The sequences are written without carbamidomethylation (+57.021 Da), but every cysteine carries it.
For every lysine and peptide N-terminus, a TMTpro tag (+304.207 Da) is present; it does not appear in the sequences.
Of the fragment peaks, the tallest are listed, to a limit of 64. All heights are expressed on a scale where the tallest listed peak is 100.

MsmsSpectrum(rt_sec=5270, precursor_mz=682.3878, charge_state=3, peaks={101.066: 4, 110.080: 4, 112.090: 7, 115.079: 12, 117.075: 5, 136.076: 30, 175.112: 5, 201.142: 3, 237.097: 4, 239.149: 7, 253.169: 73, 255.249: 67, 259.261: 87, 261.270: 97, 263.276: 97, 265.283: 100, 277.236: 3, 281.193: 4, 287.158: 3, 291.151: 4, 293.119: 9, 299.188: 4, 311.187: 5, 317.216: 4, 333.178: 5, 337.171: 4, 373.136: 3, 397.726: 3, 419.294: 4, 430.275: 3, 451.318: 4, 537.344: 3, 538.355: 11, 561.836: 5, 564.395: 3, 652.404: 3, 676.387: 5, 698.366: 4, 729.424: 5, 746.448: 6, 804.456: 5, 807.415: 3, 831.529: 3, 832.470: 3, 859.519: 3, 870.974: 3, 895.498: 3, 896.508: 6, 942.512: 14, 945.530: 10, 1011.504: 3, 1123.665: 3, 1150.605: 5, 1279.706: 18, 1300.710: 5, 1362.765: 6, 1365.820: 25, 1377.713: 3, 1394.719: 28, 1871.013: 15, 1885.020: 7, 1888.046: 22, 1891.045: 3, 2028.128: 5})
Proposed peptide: RVEGIQYEDISK
Confidence: 90%
Chemical formula: C78[13C]14H151N19[15N]4O28
Calculated mass: 2044.1450 Da
Precursor error: -1.7 ppm
Cleavages seen: 7 of 11
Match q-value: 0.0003
Labelled peaks: 451.318 -> y1, 538.355 -> y2, 895.498 -> y5, 746.448 -> b4, 859.519 -> b5, 430.275 -> b5++, 1279.706 -> b8, 1394.719 -> b9, 317.216 -> y3-H2O++, 729.424 -> b4-NH3, 1377.713 -> b9-NH3, 676.387 -> parent-H2O+++, 136.076 -> Y immonium

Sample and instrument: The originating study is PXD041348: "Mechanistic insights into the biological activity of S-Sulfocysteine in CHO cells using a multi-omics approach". The sample analysed here came from Cricetulus griseus. Sample conditions: run type: fraction series; strain: CHO-K1 GS; material: cells; extract: tryptic peptides, high pH reversed-phase fraction; fraction: fraction 2. The digestion used trypsin. Acquired on timsTOF Pro.